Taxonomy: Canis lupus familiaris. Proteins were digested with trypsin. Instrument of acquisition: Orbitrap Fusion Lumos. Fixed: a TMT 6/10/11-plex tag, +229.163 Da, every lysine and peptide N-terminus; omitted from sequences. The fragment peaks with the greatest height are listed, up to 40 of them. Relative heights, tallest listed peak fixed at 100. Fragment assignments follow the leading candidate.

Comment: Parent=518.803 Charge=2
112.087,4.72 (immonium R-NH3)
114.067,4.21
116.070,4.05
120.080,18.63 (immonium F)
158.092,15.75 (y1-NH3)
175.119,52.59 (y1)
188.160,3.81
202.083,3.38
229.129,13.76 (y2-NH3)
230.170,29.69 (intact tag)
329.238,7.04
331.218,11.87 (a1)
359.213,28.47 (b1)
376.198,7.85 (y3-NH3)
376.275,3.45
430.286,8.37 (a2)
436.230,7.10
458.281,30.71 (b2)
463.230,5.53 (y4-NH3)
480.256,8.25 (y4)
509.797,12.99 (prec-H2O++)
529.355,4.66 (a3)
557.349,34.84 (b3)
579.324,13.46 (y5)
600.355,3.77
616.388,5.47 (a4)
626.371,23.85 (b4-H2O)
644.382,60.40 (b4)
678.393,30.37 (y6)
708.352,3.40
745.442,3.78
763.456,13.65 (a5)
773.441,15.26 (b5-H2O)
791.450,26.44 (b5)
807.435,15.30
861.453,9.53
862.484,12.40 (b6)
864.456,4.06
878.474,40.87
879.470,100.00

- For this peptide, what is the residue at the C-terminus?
  That is arginine (R).

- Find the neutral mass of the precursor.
  1035.591 Da, found by subtracting 1.00728 from the m/z and multiplying the difference by 2.

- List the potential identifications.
  EVVSFAR
Match confidence: 99%

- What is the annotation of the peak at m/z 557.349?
  The ion observed at m/z 557.349 is b3. It represents the first 3 residues (EVV), charge 1+.